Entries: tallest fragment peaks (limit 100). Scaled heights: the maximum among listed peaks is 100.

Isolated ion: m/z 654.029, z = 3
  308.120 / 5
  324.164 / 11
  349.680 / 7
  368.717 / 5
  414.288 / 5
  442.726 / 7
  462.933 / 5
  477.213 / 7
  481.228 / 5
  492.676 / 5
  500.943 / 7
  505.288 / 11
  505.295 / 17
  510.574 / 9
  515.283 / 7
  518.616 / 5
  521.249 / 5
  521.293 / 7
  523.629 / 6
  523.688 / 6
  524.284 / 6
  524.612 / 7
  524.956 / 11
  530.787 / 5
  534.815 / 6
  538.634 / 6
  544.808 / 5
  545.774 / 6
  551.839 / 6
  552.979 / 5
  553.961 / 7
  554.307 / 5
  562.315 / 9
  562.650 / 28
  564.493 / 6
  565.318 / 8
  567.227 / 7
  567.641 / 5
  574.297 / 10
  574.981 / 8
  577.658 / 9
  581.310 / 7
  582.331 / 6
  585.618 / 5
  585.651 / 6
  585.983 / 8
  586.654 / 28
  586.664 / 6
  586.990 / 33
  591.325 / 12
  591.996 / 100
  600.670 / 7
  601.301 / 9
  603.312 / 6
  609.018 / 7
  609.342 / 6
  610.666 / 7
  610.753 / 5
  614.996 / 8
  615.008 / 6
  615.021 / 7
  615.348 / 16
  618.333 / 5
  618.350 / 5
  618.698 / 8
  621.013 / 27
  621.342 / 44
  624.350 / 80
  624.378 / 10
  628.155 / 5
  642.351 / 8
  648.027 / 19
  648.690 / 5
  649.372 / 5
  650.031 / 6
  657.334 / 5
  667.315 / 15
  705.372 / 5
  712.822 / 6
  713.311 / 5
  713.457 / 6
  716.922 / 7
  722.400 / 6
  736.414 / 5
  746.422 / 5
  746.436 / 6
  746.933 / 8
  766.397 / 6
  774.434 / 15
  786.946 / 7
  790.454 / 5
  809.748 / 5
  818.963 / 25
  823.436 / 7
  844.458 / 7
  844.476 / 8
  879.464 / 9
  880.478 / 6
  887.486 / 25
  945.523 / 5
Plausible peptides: {"VSHGSAQVKGHGKKVADALA": "90%"}
Mods: none | Bond coverage: 8 of 19 | Observed mass: 1959.065 Da
Explained peaks: 505.295 y10^2 | 746.933 y15^2 | 790.454 y16^2 | 818.963 y17^2 | 887.486 y18^2 | 591.996 y18^3 | 324.164 b3 | 667.315 b7 | 766.397 b8 | 879.464 b18^2 | 521.249 b6-18 | 648.027 p-18^3

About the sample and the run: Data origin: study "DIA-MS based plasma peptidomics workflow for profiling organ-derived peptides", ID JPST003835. The sample was taken from Mus musculus. Protease: none. Measured on timsTOF HT.